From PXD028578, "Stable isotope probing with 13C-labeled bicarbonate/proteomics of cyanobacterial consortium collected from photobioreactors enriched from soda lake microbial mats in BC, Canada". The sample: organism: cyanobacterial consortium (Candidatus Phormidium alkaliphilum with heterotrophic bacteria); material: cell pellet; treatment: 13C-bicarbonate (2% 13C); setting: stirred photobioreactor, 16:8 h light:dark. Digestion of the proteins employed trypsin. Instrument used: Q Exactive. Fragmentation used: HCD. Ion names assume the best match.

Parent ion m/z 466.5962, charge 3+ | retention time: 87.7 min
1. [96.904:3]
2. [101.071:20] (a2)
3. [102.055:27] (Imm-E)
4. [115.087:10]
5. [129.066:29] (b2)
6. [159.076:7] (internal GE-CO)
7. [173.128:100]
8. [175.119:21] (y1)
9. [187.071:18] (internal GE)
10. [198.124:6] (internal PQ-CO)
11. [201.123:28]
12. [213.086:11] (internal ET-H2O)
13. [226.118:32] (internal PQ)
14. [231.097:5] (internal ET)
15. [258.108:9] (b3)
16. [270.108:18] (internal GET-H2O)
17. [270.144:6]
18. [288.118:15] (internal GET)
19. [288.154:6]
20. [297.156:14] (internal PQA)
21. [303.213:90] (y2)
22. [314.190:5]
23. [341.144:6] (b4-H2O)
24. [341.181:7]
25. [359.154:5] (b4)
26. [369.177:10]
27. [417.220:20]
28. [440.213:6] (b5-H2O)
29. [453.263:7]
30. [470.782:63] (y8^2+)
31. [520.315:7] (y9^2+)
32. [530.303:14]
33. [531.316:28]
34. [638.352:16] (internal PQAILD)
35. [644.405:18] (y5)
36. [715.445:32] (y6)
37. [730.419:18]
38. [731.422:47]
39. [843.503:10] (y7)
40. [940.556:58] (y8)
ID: AGETVPQAILDKR, 99%
Modified residues: none | Formula: C60H104N18O20 | Bond coverage: 9 of 12 | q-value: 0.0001 | Observed mass: 1396.767 Da
Looks chimeric with: SISLIGGQR/2 at m/z 465.77, with b2 201.12, b3 288.15, y4 417.22, y5 530.30, y7 730.42